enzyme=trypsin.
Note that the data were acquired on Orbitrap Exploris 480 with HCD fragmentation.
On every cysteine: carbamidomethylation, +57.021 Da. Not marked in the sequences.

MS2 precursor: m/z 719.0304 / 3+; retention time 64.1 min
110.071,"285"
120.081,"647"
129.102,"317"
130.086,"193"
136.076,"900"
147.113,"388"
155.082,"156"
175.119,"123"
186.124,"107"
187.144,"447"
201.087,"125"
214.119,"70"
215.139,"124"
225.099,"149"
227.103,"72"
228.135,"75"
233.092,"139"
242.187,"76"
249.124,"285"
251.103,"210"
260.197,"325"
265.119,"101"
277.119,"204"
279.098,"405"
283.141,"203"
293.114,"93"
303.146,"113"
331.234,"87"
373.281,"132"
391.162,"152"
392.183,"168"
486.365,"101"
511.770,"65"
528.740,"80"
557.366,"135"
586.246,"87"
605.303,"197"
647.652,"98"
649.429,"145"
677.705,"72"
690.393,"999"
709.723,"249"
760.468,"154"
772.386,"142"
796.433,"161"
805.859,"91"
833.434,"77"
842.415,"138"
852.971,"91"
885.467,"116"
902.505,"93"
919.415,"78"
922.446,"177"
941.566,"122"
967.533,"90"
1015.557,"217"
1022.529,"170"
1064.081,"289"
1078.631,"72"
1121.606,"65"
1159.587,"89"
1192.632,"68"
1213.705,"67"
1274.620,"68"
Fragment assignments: 147.113 -> y1 | 260.197 -> y2 | 373.281 -> y3 | 187.144 -> y3²⁺ | 557.366 -> y5 | 941.566 -> y9 | 1078.631 -> y10 | 833.434 -> y16²⁺ | 277.119 -> b2 | 391.162 -> b3 | 129.102 -> y1-H2O | 130.086 -> y1-NH3 | 242.187 -> y2-H2O | 249.124 -> a2 | 110.071 -> H immonium | 120.081 -> F immonium
ID: FENVEQGAMAHGIDVPSLIK
Chance of being right: 0.90
Could also be: n/a
Calculated monoisotopic mass: 2154.0779 Da
Bonds covered: 9 of 19